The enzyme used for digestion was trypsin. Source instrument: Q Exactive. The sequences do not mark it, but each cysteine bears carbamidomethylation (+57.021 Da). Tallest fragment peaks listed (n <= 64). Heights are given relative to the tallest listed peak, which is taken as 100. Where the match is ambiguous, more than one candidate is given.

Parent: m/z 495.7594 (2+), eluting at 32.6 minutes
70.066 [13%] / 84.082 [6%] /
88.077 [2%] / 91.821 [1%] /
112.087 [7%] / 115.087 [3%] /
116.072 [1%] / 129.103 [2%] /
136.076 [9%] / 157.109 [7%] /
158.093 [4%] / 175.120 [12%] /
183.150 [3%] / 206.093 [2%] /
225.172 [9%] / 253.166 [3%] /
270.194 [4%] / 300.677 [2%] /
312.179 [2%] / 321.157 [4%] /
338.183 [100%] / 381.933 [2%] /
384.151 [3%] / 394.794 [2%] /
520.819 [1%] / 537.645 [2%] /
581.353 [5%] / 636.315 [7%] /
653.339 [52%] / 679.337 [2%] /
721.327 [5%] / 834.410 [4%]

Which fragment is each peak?
- 175.120: y1+ +R
- 338.183: y2+ +Y
- 721.327: y6+
- 834.410: y7+ +L
- 270.194: b2+ +RL
- 653.339: b6+
- 157.109: y1-H2O+
- 158.093: y1-NH3+
- 321.157: y2-NH3+
- 253.166: b2-NH3+
- 636.315: b6-NH3+
- 384.151: internal PNGD
- 70.066: immonium P
- 112.087: immonium R-NH3
- 136.076: immonium Y

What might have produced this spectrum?
  RLPNGDYR (0.99)

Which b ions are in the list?
b2 and b6.